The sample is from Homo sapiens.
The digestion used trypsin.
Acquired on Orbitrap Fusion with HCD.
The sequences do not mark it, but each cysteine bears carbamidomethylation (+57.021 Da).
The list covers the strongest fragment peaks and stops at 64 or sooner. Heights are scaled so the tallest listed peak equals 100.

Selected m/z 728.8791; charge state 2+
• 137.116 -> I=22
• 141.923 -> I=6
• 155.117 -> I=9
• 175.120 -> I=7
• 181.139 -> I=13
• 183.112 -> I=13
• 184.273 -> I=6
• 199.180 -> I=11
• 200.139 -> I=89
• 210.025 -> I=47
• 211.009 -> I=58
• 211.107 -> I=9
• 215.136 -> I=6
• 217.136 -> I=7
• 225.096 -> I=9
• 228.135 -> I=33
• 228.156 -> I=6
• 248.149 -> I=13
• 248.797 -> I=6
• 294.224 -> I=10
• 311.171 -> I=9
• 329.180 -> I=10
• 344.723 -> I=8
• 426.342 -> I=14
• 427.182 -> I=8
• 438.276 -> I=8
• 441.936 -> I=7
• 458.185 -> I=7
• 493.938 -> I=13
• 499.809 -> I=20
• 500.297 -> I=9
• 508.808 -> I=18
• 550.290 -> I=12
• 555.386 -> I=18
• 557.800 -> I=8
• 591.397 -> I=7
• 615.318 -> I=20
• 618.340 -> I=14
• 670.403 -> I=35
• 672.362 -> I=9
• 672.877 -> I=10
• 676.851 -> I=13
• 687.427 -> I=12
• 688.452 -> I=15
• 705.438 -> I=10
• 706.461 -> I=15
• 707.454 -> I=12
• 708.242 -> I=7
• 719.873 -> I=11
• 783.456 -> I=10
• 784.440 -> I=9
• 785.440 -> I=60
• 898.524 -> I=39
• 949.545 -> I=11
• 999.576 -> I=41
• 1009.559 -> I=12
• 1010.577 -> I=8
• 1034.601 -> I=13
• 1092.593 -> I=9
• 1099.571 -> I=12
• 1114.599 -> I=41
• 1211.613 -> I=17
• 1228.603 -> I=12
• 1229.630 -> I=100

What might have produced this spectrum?
NLDDTIDDEK[Label:2H(4)]LR[Label:13C(6)]
Confidence in the match: 99%
Next best: none close

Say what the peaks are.
| m/z | ion |
|---|---|
| 181.14 | y1 |
| 294.22 | y2 |
| 426.34 | y3 |
| 555.39 | y4 |
| 670.40 | y5 |
| 785.44 | y6 |
| 898.52 | y7 |
| 999.58 | y8 |
| 500.30 | y8^2 |
| 1114.60 | y9 |
| 557.80 | y9^2 |
| 1229.63 | y10 |
| 615.32 | y10^2 |
| 228.14 | b2 |
| 458.19 | b4 |
| 1211.61 | y10-H2O |
| 211.11 | b2-NH3 |
| 200.14 | a2 |
| 719.87 | prec-H2O^2 |